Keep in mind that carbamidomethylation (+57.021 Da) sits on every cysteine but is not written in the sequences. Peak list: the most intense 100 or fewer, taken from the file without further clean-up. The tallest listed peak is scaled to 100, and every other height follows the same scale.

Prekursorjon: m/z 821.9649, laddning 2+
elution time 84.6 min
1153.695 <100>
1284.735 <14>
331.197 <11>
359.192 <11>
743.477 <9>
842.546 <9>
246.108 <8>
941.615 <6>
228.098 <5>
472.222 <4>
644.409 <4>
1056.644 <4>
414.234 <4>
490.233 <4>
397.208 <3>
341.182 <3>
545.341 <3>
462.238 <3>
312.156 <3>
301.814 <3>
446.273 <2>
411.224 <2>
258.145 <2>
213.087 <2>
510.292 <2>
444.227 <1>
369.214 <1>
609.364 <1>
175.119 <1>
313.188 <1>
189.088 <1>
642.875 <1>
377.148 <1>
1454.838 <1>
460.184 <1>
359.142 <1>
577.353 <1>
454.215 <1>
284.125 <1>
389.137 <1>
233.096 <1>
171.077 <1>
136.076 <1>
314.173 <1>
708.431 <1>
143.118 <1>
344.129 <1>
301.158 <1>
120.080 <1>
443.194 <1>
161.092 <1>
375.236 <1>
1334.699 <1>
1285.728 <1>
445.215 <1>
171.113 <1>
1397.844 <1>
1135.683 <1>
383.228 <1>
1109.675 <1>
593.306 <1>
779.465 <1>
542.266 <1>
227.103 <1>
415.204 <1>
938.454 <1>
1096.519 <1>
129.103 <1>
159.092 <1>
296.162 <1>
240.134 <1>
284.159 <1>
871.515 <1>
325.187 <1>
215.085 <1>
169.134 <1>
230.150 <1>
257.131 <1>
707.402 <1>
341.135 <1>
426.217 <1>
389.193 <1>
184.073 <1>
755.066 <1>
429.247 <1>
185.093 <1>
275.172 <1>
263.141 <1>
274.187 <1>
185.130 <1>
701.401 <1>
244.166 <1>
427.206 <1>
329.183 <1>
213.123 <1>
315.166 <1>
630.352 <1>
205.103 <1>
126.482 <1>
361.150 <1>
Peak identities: y1 +R = 175.119, y2 +V = 274.187, y3 +T = 375.236, y4 +A = 446.273, y5 +V = 545.341, y6 +V = 644.409, y7 +V = 743.477, y8 +V = 842.546, y9 +V = 941.615, y10 +D = 1056.644, y11 +P = 1153.695, y11^2+ = 577.353, y12 +M = 1284.735, y12^2+ = 642.875, y14 +GL = 1454.838, b2 +TS = 189.088, b3 +G = 246.108, b4 +L = 359.192, b5 +M = 490.233, y4-NH3 = 429.247, y11-H2O = 1135.683, b2-H2O = 171.077, b3-H2O = 228.098, b4-H2O = 341.182, b5-H2O = 472.222, a2 = 161.092, a4 = 331.197, a5 = 462.238, int(GL-CO) = 143.118, int(GL) = 171.113, int(PD-CO) = 185.093, int(PD) = 213.087, int(SGL-H2O) = 240.134, int(SGL) = 258.145, int(PDV) = 312.156, int(DVV) = 314.173, int(MPD) = 344.129, int(PDVV) = 411.224, int(MPDV) = 443.194, int(PDVVV) = 510.292, int(PDVVVV) = 609.364, y12 isotope = 1285.728
Candidate: TSGLMPDVVVVVATVR [99%]
PTMs: none
Formula: C72H127N19O22S
Theoretical neutral mass: 1641.9124 Da
Precursor error: +1.7 ppm
Explained intensity: 87%
Source protein: C-1-tetrahydrofolate synthase, cytoplasmic (SMACR_06300, A0A8S9A023)
Protein positions: 899-914
Organism: Sordaria macrospora
Neutral mass: 1641.915 Da
Residues whose order the peaks leave open: T1-S2

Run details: Species: Sordaria macrospora. Sample conditions: strain: R19027 (wild type); genotype: wild type; genome: PRJNA391581; material: mycelium; time: 7 days; medium: BMM liquid medium; method: trypsin digestion, pH 8. Cleavage enzyme: trypsin.